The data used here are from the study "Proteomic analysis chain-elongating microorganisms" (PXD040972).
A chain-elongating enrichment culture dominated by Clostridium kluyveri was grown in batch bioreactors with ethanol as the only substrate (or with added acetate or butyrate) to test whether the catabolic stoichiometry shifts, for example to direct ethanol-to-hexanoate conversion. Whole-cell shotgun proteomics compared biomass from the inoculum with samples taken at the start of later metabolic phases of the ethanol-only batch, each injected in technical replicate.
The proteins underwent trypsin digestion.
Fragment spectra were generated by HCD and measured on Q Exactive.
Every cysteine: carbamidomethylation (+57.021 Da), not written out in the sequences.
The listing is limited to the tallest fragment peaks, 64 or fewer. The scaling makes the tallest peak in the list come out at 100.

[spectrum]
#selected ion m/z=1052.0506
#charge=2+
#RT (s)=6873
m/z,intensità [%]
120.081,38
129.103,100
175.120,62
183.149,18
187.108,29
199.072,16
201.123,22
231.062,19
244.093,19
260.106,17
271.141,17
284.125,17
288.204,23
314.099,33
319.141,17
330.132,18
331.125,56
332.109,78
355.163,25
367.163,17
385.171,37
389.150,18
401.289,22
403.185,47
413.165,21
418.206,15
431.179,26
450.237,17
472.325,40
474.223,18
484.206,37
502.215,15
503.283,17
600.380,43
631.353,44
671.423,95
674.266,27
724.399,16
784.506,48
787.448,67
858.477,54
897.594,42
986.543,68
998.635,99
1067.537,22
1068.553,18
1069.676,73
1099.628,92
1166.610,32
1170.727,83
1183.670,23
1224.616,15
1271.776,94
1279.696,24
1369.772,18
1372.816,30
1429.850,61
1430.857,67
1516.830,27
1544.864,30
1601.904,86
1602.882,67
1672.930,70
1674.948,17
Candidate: TN[+0.9840]DVAGDGTTTATLLAQAIIR
Confidence in the match: fairly high
Mods: deamidation on N2
Molecular formula: C88H151N25O34
Calculated monoisotopic mass: 2102.0855 Da
Intensity explained: 60%
Bond coverage: 18 of 20
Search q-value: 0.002
Neutral mass: 2102.087 Da
Stretches of unproven order: T1-D3
Peak labels: 175.120 y1; 199.072 b2-H2O; 231.062 int(N[+0.9840]D); 244.093 int(AGD); 271.141 int(AQA); 288.204 y2; 314.099 b3-H2O; 330.132 int(N[+0.9840]DV); 331.125 int(GDGT); 332.109 b3; 401.289 y3; 403.185 a4; 413.165 b4-H2O; 431.179 b4; 472.325 y4; 474.223 a5; 484.206 b5-H2O; 502.215 b5; 600.380 y5; 671.423 y6; 674.266 b7; 784.506 y7; 897.594 y8; 998.635 y9; 1069.676 y10; 1170.727 y11; 1271.776 y12; 1372.816 y13; 1429.850 y14; 1430.857 y14 isotope; 1544.864 y15; 1601.904 y16; 1672.930 y17